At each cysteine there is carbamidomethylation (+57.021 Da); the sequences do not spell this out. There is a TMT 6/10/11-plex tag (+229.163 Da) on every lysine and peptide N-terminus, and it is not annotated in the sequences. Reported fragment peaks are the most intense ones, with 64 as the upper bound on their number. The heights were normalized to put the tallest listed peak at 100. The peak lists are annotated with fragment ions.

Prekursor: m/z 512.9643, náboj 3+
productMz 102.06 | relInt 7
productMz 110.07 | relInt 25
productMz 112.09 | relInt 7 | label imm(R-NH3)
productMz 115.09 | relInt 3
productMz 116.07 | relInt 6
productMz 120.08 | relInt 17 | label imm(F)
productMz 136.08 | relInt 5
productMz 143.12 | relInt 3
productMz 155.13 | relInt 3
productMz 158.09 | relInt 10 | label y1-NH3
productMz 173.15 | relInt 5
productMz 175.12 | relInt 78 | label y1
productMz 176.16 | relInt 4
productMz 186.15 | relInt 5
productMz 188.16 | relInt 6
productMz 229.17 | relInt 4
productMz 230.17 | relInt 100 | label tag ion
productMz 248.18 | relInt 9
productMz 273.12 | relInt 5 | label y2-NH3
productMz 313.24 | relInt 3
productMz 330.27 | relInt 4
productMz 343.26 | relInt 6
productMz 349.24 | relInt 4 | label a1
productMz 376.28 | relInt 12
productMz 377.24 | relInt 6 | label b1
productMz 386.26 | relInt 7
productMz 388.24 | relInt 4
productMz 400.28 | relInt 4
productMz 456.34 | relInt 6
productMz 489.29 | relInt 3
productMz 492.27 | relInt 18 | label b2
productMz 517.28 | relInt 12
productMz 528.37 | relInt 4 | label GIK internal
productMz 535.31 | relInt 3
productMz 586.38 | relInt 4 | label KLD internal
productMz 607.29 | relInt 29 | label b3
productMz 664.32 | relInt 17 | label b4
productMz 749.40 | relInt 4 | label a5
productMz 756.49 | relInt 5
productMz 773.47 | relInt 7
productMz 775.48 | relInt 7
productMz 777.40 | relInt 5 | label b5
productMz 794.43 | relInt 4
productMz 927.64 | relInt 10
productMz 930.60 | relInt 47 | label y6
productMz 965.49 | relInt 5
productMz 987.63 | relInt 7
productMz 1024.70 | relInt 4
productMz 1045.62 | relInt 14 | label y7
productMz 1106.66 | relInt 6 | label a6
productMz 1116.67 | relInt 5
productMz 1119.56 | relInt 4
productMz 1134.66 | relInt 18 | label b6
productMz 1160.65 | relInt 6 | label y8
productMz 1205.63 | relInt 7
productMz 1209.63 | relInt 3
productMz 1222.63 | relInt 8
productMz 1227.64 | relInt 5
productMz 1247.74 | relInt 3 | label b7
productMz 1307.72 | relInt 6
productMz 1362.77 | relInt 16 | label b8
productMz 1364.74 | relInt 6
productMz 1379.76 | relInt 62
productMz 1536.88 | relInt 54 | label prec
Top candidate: FDDGIKLDR 99%
Modifications: only the fixed ones
Mass error: -0.2 ppm
From protein: Trimethylguanosine synthase (TGS1, Q96RS0)
Protein positions: 658-666
Taxon: Homo sapiens
Measured neutral mass: 1535.871 Da
Order taken from the database: none

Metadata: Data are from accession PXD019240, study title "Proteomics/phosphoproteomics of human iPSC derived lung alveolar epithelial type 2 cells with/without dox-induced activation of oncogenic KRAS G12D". The sample was obtained from Homo sapiens. enzyme=trypsin. MS/MS acquired on Q Exactive HF-X. Multiply charged fragments may be listed at their singly charged m/z, since the data were charge-deconvoluted.